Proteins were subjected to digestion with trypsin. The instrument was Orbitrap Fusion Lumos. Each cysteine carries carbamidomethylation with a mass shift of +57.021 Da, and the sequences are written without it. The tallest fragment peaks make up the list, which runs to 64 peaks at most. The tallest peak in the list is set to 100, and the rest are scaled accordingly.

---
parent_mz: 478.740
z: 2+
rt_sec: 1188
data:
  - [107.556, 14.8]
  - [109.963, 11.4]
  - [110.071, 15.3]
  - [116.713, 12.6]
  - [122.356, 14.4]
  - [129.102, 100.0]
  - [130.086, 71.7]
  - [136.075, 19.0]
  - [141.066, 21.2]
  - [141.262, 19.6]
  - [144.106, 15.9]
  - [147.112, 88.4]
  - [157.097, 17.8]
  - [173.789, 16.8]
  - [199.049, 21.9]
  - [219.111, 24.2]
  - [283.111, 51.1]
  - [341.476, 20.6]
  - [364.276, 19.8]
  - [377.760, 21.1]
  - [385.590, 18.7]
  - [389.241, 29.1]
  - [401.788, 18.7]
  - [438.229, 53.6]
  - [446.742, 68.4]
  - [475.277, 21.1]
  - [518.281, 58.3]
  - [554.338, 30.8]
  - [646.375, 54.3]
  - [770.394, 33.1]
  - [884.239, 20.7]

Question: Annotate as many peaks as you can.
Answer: 129.102 y1-H2O | 130.086 y1-NH3 | 136.075 immonium Y | 147.112 y1 | 283.111 a2 | 389.241 y3 | 446.742 prec-CH4SO++ | 518.281 y4 | 646.375 y5

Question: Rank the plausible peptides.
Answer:
* M(+15.99)YKELEK (prob. 0.98)

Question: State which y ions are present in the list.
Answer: y1, y3, y4 and y5.

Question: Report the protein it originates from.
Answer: Uncharacterized protein (Fjoh_2897, A5FFV3), residues 1 to 7.

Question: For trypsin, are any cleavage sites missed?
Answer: 1, namely after K3.